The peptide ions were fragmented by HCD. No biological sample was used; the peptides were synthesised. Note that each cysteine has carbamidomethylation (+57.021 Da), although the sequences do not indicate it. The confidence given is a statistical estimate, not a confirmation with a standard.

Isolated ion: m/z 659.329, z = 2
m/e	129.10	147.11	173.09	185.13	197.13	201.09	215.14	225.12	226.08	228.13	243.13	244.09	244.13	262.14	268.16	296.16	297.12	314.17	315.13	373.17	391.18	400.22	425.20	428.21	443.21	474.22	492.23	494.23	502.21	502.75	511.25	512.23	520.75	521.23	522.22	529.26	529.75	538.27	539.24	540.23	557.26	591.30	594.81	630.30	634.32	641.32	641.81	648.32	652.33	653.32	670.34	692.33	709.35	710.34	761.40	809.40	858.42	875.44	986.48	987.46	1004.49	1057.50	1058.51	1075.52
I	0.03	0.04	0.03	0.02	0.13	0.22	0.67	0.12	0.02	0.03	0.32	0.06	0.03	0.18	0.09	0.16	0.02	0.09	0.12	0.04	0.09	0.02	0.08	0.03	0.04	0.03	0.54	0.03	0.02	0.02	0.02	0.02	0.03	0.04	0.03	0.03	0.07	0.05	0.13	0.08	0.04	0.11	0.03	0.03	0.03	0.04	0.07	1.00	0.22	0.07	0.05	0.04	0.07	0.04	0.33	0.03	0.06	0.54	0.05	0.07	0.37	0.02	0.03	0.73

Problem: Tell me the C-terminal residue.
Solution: Lysine (K).

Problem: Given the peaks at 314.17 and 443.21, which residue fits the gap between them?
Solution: The match is glutamate (E): gap 129.04, residue mass 129.04.

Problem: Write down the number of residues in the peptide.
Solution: A total of 12 residues.

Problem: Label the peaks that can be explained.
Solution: 129.10 [y1-H2O], 147.11 [y1], 173.09 [int. AE-CO], 185.13 [int. LA], 201.09 [int. AE], 215.14 [a2], 225.12 [b2-H2O], 226.08 [int. EN-H2O], 228.13 [int. NL], 243.13 [b2], 244.09 [int. EN], 262.14 [y2], 296.16 [b3-H2O], 297.12 [int. AEN-H2O], 314.17 [b3], 315.13 [int. AEN], 373.17 [y3-H2O], 391.18 [y3], 425.20 [b4-H2O], 428.21 [int. LAEN], 443.21 [b4], 474.22 [y4-H2O], 492.23 [y4], 502.75 [y9++], 529.26 [y10-H2O++], 529.75 [y10-NH3++], 538.27 [y10++], 539.24 [b5-H2O], 540.23 [b5-NH3], 557.26 [b5], 591.30 [y5], 594.81 [y11++], 630.30 [y6-H2O], 648.32 [y6], 652.33 [b6-H2O], 670.34 [b6], 709.35 [b7-H2O], 761.40 [y7], 809.40 [b8-NH3], 858.42 [y8-NH3], 875.44 [y8], 986.48 [y9-H2O], 987.46 [y9-NH3], 1004.49 [y9], 1058.51 [y10-NH3], 1075.52 [y10]

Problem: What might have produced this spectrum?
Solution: ELAENLGVTEDK - near certain, 99%

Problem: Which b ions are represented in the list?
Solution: b2, b3, b4, b5 and b6.

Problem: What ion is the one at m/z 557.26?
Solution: The ion at m/z 557.26 is b5, corresponding to the first 5 residues (ELAEN), charge 1+.

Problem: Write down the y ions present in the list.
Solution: y1, y2, y3, y4, y5, y6, y7, y8, y9, y10 and y11.